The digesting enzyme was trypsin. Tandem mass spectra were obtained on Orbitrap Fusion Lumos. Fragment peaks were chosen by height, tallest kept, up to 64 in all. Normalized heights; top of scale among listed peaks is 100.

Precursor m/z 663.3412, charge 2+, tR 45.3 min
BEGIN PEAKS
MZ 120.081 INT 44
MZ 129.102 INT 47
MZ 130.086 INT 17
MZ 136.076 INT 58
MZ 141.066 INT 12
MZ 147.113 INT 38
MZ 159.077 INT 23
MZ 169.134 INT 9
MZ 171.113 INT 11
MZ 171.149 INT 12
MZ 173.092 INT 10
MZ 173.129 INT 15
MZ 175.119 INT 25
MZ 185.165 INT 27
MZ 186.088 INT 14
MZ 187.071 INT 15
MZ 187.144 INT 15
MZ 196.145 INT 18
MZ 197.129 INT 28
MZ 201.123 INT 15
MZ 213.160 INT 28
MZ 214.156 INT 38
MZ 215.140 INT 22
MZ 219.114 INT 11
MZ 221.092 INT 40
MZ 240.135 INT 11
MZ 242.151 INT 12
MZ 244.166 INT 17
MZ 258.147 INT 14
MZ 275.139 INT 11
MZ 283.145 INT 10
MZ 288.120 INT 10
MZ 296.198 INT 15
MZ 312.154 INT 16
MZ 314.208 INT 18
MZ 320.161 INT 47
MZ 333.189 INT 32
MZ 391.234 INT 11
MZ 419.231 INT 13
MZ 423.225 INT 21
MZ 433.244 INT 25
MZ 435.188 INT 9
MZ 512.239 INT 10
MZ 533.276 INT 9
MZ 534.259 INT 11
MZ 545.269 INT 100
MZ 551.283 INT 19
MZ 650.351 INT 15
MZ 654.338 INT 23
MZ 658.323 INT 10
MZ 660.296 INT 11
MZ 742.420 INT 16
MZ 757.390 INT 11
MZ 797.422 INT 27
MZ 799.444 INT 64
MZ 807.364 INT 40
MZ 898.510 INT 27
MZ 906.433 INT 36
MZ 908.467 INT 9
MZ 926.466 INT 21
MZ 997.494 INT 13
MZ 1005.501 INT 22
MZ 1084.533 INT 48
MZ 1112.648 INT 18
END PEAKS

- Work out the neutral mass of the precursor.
  (m/z − 1.00728) × 2 = 1324.668 Da.

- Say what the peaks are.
  - 147.113: y(1)
- 423.225: y(3)
- 551.283: y(4)
- 650.351: y(5)
- 797.422: y(6)
- 926.466: y(7)
- 997.494: y(8)
- 1084.533: y(9)
- 242.151: b(2)
- 129.102: y(1)-18
- 130.086: y(1)-17
- 258.147: y(2)-18
- 533.276: y(4)-18
- 534.259: y(4)-17
- 312.154: b(3)-17
- 512.239: b(5)-17
- 658.323: b(6)-18
- 757.390: b(7)-18
- 214.156: a(2)
- 654.338: precursor-18^2+
- 288.120: int. SAE
- 435.188: int. SAEF
- 120.081: immonium F

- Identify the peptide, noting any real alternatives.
  QLSAEFVQFEK [0.99]

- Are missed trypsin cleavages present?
  Count: 0.

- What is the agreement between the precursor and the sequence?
  The error is +1.2 ppm relative to the theoretical m/z of 663.3404.

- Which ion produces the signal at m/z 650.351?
  The annotation at m/z 650.351 is y(5), which stands for the last 5 residues (VQFEK), charge 1+.